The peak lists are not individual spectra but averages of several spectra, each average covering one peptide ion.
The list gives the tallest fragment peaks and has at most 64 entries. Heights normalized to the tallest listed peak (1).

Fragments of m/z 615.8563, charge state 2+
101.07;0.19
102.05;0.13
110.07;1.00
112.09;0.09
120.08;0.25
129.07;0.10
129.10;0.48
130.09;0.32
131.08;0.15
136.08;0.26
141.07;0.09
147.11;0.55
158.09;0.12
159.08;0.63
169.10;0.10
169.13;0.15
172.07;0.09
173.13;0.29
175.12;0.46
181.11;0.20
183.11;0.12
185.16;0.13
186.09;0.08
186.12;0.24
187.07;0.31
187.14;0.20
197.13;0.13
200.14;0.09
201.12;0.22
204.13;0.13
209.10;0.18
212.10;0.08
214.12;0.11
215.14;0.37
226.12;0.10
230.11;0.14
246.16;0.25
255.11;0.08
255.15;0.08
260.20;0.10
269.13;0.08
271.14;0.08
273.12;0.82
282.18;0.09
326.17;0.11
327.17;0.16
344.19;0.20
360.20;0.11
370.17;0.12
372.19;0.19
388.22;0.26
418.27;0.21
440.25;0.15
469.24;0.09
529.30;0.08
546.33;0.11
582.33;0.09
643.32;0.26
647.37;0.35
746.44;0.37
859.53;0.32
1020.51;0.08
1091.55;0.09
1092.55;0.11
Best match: TGNVIVTQGTIK 0.99
Modifications: none
Monoisotopic mass: 1229.6980 Da
Order not shown by the fragments: T1-G2, G9-T10
Matched peaks:
  101.07 Q immonium
  129.10 y(1)-18
  130.09 y(1)-17
  131.08 a(2)
  141.07 b(2)-18
  147.11 y(1)
  159.08 b(2)
  255.11 b(3)-18
  260.20 y(2)
  271.14 int. GNV
  273.12 b(3)
  344.19 a(4)
  372.19 b(4)
  418.27 y(4)
  529.30 y(5)-17
  546.33 y(5)
  647.37 y(6)
  746.44 y(7)
  859.53 y(8)

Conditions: The analysed material came from Escherichia coli. Fragmentation used: HCD.